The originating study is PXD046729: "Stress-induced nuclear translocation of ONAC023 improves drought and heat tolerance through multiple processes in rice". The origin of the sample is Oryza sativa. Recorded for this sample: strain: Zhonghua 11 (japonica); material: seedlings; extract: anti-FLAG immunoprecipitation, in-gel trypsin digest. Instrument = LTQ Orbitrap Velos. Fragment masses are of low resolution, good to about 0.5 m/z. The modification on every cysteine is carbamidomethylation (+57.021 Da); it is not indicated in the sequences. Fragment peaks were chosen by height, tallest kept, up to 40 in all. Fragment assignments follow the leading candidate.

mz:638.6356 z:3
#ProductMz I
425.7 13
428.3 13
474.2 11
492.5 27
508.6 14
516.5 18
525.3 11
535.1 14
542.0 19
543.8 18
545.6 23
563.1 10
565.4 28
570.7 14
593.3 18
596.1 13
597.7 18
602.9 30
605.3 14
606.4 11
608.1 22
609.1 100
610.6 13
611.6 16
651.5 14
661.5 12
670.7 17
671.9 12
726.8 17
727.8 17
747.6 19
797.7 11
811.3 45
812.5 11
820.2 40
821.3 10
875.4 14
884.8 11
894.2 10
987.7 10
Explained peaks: no ion series assigned
Match: not identified